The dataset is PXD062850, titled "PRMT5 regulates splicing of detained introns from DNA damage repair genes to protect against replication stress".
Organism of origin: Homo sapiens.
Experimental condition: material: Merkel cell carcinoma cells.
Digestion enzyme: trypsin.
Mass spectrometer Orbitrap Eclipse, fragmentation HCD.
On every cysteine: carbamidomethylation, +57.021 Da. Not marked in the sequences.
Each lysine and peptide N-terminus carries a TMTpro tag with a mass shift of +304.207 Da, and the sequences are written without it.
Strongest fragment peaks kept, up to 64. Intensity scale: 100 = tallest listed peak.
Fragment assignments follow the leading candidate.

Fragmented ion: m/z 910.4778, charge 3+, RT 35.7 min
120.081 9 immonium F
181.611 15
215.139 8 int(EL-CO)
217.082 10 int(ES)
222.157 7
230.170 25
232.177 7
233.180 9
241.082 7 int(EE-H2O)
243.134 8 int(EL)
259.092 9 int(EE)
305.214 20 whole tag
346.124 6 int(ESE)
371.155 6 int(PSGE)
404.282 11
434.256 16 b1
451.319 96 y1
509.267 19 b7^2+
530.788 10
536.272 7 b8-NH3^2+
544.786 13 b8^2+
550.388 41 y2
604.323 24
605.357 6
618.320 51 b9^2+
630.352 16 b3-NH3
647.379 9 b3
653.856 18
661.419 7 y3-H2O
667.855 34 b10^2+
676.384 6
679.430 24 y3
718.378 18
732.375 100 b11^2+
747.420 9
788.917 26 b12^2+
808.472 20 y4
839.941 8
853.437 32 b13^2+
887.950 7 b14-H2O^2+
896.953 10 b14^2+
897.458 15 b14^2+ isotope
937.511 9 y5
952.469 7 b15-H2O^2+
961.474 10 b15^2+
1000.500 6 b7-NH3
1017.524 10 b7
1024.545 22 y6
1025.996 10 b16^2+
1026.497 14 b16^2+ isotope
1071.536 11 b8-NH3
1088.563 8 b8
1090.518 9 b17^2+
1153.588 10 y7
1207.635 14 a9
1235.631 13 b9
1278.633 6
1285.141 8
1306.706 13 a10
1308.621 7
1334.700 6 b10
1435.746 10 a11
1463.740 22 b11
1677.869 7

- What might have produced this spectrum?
  EGRPSGEAFVELESEEEVK [secure, 99%]

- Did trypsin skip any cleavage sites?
  Zero.

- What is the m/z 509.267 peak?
  Ion: b7^2+. m/z: 509.267. Corresponds to the first 7 residues (EGRPSGE), charge 2+.

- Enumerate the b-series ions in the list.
  b1, b3, b7, b8, b9, b10, b11, b12, b13, b14, b15, b16 and b17.